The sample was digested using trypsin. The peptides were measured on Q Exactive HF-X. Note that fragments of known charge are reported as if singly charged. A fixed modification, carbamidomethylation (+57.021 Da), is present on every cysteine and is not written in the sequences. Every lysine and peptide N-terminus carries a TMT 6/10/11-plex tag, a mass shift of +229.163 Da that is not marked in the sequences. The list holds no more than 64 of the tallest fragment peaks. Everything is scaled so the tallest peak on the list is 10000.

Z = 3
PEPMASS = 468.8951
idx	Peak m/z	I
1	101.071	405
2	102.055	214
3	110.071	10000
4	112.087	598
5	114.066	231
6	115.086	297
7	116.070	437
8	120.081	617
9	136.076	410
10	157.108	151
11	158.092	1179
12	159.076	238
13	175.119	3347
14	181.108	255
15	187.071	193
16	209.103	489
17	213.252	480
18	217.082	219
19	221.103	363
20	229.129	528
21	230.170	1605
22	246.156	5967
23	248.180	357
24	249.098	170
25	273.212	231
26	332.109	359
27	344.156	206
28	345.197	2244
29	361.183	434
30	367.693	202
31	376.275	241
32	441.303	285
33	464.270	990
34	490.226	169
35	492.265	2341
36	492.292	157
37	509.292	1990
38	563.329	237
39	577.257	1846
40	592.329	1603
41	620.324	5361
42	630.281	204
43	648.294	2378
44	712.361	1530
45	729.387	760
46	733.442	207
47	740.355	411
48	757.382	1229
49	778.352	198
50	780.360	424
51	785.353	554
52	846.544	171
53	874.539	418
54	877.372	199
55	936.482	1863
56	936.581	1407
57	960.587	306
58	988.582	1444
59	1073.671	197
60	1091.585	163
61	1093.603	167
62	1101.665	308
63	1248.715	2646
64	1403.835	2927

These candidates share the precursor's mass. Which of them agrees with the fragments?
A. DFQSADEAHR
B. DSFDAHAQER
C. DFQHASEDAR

Answer: C
Compare the matched b and y ions: 5 for A, 2 for B and 11 for C.

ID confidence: 99%
Identified fragments:
175.119 y1+
246.156 y2+
361.183 y3+
490.226 y4+
577.257 y5+
648.294 y6+
785.353 y7+
345.197 b1+
492.265 b2+
620.324 b3+
757.382 b4+
157.108 y1-H2O+
158.092 y1-NH3+
229.129 y2-NH3+
344.156 y3-NH3+
630.281 y6-H2O+
740.355 b4-NH3+
464.270 a2+
592.329 a3+
729.387 a4+
159.076 internal AS
181.108 internal HA-CO
187.071 internal DA
209.103 internal HA
217.082 internal SE
332.109 internal SED
101.071 imm Q
102.055 imm E
110.071 imm H
112.087 imm R-NH3
120.081 imm F
230.170 intact tag